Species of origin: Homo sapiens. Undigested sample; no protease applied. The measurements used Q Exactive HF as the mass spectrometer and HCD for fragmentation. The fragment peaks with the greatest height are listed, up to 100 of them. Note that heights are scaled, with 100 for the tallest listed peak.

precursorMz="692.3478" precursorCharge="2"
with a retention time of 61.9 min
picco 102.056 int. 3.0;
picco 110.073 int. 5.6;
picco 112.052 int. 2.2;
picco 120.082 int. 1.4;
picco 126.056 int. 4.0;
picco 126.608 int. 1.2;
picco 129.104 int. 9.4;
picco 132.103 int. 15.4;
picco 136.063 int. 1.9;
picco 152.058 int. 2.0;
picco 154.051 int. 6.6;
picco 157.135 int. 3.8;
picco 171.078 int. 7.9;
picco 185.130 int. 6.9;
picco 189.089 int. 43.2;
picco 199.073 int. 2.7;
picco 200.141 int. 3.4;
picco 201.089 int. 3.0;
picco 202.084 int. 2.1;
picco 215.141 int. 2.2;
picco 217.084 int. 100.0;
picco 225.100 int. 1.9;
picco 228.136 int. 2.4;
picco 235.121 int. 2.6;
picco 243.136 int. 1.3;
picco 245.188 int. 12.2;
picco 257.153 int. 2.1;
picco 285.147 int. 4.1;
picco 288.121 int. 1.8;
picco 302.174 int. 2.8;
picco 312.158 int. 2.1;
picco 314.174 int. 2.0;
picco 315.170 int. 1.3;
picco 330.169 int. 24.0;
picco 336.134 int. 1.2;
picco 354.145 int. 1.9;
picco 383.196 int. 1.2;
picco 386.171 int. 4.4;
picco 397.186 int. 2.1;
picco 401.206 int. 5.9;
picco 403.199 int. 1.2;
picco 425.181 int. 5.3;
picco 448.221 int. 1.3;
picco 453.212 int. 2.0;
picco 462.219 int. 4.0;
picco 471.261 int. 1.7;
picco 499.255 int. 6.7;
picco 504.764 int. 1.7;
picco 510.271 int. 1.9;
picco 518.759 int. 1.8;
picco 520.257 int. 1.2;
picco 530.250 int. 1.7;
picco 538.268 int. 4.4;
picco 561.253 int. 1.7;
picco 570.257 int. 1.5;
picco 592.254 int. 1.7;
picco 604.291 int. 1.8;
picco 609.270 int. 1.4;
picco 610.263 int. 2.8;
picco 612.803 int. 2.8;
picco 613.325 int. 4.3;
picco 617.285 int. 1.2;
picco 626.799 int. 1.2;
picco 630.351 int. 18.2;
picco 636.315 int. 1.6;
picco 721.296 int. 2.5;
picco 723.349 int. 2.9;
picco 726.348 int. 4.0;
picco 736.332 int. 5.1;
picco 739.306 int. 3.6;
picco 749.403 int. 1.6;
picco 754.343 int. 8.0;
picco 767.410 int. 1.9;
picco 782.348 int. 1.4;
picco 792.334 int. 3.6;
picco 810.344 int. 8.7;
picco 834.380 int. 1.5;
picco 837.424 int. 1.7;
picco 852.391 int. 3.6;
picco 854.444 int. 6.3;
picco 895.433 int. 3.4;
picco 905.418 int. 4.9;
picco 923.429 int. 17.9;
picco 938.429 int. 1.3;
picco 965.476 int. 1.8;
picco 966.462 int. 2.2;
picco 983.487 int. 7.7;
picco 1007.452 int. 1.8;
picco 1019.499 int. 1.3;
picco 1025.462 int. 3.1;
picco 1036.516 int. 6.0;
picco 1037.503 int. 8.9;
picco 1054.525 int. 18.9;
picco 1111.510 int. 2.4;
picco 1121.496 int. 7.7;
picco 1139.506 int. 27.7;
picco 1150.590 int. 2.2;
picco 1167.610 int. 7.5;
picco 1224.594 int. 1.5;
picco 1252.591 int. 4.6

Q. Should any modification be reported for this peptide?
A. No reportable modification.

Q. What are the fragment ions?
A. 132.103 (y(1) +L) | 245.188 (y(2) +L) | 630.351 (y(6)) | 767.410 (y(7) +H) | 854.444 (y(8) +S) | 983.487 (y(9) +E) | 1054.525 (y(10) +A) | 1167.610 (y(11) +I) | 217.084 (b(2) +SE) | 330.169 (b(3) +I) | 401.206 (b(4) +A) | 530.250 (b(5) +E) | 617.285 (b(6) +S) | 754.343 (b(7) +H) | 938.429 (b(9) +PS) | 1025.462 (b(10) +S) | 1139.506 (b(11) +N) | 570.257 (b(11)^2) | 1252.591 (b(12) +L) | 626.799 (b(12)^2) | 613.325 (y(6)-NH3) | 749.403 (y(7)-H2O) | 837.424 (y(8)-NH3) | 965.476 (y(9)-H2O) | 966.462 (y(9)-NH3) | 1036.516 (y(10)-H2O) | 1037.503 (y(10)-NH3) | 518.759 (y(10)-H2O^2) | 1150.590 (y(11)-NH3) | 199.073 (b(2)-H2O) | 312.158 (b(3)-H2O) | 383.196 (b(4)-H2O) | 736.332 (b(7)-H2O) | 1007.452 (b(10)-H2O) | 1121.496 (b(11)-H2O) | 561.253 (b(11)-H2O^2) | 189.089 (a(2)) | 302.174 (a(3)) | 726.348 (a(7)) | 1111.510 (a(11)) | 1224.594 (a(12)) | 157.135 (int. IA-CO) | 185.130 (int. IA) | 200.141 (int. NL-CO) | 201.089 (int. AE) | 202.084 (int. SN) | 215.141 (int. EI-CO) | 225.100 (int. SH) | 228.136 (int. NL) | 235.121 (int. HP) | 243.136 (int. EI) | 288.121 (int. AES) | 314.174 (int. EIA) | 315.170 (int. SNL) | 336.134 (int. ESH-H2O) | 354.145 (int. ESH) | 386.171 (int. PSSN) | 425.181 (int. AESH) | 499.255 (int. PSSNL) | 102.056 (imm E) | 110.073 (imm H)

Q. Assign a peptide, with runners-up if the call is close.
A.
#1 SEIAESHPSSNLL - firm

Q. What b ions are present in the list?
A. b2, b3, b4, b5, b6, b7, b9, b10, b11 and b12.

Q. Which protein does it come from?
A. AP-1 complex subunit beta-1 (AP1B1, Q10567), residues 185 to 197.

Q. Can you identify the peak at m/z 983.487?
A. The signal at m/z 983.487 corresponds to y(9), namely the last 9 residues (ESHPSSNLL), charge 1+.

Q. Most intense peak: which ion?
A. That's b(2) at m/z 217.084, in other words the first 2 residues (SE), charge 1+.